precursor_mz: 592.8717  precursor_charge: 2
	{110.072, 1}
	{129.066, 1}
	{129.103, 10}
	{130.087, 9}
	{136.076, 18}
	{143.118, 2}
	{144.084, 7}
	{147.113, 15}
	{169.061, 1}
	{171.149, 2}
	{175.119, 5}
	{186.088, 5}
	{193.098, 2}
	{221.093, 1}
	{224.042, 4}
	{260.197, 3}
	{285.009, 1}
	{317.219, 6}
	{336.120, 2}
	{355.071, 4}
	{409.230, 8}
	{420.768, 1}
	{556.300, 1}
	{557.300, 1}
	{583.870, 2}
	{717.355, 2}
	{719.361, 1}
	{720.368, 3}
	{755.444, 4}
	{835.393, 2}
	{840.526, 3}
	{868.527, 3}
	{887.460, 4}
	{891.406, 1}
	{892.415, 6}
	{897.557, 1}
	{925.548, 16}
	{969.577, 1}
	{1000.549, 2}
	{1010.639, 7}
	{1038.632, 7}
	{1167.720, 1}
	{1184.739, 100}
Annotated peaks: 147.113 y1 | 260.197 y2 | 317.219 y3 | 755.444 b7 | 868.527 b8 | 925.548 b9 | 1038.632 b10 | 129.103 y1-18 | 130.087 y1-17 | 969.577 y9-17 | 171.149 a2 | 840.526 a8 | 897.557 a9 | 1010.639 a10 | 583.870 precursor-18^2+ | 1184.739 precursor
Best candidate: VVREITGLGLK
Posterior probability: 0.90
Competing matches: none
Modified residues: none
Calculated mass: 1183.7289 Da
Cleavages seen: 4 of 10
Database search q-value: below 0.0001
Organism: Bacillus subtilis
Order not fixed by the main ion series: V1-G7

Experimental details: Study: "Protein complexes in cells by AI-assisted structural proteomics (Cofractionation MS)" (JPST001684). Taxon: Bacillus subtilis subsp. subtilis str. 168. Sample conditions: strain: 168. The proteins had been digested by trypsin. The mass spectrometer was Q Exactive.